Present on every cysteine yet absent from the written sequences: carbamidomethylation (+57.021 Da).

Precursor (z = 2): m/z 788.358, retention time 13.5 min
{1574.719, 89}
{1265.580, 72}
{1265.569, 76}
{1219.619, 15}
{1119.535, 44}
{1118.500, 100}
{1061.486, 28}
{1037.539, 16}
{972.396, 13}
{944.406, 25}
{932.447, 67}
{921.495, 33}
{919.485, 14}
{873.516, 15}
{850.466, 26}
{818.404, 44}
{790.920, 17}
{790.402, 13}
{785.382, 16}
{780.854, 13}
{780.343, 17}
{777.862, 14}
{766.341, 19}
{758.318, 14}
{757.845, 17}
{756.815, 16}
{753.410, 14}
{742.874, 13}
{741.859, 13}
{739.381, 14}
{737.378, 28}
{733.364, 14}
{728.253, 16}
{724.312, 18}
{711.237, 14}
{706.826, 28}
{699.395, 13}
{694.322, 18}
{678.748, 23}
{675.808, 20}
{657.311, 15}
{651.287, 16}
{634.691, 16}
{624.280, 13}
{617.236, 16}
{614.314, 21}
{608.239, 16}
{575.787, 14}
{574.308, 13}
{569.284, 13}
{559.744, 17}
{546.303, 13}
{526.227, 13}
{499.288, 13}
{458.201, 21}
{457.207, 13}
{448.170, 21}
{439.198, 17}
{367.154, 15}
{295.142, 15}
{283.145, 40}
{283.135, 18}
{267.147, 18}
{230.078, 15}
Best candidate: YFFGENWEEQVK, 99%
Formula: C75H98N16O22 | Calculated monoisotopic mass: 1574.7042 Da | Bonds covered: 7 of 11 | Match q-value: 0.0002 | Observed mass: 1574.701 Da | Order not shown by the fragments: E8-K12
Assigned peaks:
283.145 → a2
458.201 → b3
614.314 → y5-H2O
624.280 → y10-H2O++
706.826 → y11++
758.318 → b6
818.404 → y6
932.447 → y7
944.406 → b7
1061.486 → y8
1118.500 → y9
1265.580 → y10

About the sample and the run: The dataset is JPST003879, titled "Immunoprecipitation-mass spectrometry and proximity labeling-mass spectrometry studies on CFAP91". The material is from Mus musculus. enzyme=trypsin.